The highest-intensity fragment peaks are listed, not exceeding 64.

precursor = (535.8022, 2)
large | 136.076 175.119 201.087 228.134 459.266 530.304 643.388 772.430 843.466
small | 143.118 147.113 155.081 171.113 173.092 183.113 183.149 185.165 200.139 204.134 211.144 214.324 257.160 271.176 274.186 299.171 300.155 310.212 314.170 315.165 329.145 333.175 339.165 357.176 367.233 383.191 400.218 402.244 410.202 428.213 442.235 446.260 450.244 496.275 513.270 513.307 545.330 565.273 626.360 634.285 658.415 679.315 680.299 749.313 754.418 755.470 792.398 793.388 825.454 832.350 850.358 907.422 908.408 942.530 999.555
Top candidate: AGVAELAGQVR (firm, 99%)
Elemental formula: C45H79N15O15; Precursor error: +1.7 ppm; Explained intensity: 76%; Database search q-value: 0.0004; Order taken from the database: none
Ion assignments: 143.118 [int. VA-28], 171.113 [int. VA], 173.092 [int. AE-28], 175.119 [y1], 200.139 [a3], 201.087 [int. AE], 228.134 [b3], 257.160 [y2-17], 271.176 [a4], 274.186 [y2], 299.171 [b4], 300.155 [int. VAE], 314.170 [int. AEL], 357.176 [int. GVAE], 400.218 [a5], 402.244 [y3], 410.202 [b5-18], 428.213 [b5], 442.235 [y4-17], 459.266 [y4], 530.304 [y5], 626.360 [y6-17], 643.388 [y6], 754.418 [y7-18], 772.430 [y7], 825.454 [y8-18], 843.466 [y8], 942.530 [y9], 999.555 [y10]

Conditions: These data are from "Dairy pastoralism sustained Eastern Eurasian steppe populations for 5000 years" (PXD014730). Experimental condition: organism: Homo sapiens (ancient); material: dental calculus; extract: demineralized, SP3 protein extraction. For digestion, trypsin was used. What were the spectra measured on? Q Exactive.